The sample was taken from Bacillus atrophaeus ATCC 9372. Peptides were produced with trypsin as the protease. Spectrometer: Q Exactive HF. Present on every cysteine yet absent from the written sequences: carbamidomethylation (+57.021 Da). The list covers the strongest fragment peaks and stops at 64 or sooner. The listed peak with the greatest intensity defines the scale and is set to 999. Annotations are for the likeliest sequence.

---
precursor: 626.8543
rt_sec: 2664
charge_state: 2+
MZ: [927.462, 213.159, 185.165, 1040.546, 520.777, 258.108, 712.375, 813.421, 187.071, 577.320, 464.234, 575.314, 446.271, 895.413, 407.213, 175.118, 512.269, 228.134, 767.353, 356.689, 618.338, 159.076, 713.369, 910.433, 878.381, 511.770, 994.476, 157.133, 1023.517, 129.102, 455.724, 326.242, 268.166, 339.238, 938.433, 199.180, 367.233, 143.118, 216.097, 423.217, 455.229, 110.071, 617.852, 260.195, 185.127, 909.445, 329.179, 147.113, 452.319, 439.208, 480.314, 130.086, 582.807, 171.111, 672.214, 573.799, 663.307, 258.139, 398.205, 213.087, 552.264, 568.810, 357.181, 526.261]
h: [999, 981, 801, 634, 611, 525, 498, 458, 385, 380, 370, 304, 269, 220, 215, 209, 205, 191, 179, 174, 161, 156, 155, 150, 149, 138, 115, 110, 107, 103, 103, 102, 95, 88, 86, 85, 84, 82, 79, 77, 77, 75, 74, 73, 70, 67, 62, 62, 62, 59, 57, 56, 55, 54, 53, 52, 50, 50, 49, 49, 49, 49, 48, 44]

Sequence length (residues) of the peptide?
Number of residues: 11.

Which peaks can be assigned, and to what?
110.071: immonium H
157.133: internal AI-CO
159.076: internal SA
175.118: y1
185.127: internal AI
185.165: a2
213.159: b2
216.097: internal NT
228.134: internal IN
326.242: b3
329.179: internal INT
356.689: y6^2
398.205: y7-H2O^2
407.213: y7^2
446.271: y4
455.229: y8-H2O^2
455.724: y8-NH3^2
464.234: y8^2
511.770: y9-H2O^2
512.269: y9-NH3^2
520.777: y9^2
568.810: y10-NH3^2
575.314: y5
577.320: y10^2
617.852: prec-H2O^2
618.338: prec-NH3^2
712.375: y6
813.421: y7
909.445: y8-H2O
910.433: y8-NH3
927.462: y8
1023.517: y9-NH3
1040.546: y9

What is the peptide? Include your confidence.
VLINTHESAIR (99%)
Looks chimeric with: DAAVQSQEFEK, charge 2, m/z 626.30; its peaks: y1 147.113, b2 187.071, b3 258.108, y4 552.264, y6 767.353, y7 895.413, y8 994.476